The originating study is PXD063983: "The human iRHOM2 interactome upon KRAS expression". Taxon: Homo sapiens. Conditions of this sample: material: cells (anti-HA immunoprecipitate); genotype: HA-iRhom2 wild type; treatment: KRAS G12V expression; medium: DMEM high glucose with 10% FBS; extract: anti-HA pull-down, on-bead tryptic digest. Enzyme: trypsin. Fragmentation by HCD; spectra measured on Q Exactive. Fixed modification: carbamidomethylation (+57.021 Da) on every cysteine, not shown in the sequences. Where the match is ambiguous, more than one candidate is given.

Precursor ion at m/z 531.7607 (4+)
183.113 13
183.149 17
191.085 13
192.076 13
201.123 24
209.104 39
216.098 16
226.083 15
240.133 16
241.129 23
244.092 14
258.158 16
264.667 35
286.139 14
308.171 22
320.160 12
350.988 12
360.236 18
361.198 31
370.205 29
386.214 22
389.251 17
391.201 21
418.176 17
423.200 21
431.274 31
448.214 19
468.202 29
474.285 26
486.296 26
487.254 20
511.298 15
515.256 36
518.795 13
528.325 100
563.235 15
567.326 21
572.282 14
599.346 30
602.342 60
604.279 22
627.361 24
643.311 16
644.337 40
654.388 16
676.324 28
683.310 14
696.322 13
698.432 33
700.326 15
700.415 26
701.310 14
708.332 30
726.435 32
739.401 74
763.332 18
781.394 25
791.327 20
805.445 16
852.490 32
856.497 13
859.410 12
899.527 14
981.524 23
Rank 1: TRQEQGAENEELHQLWR
Assignment confidence: 99%
PTMs: none; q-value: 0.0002; Protein's organism: Homo sapiens; Measured neutral mass: 2123.014 Da; Order taken from the database: T1-R2, A7-E10, W16-R17
Assigned peaks: 241.129 b(2)-17; 258.158 b(2); 361.198 y(2); 370.205 y(5)^2; 386.214 b(3); 474.285 y(3); 515.256 b(4); 602.342 y(4); 643.311 b(5); 683.310 b(6)-17; 700.326 b(6); 739.401 y(5); 852.490 y(6); 981.524 y(7)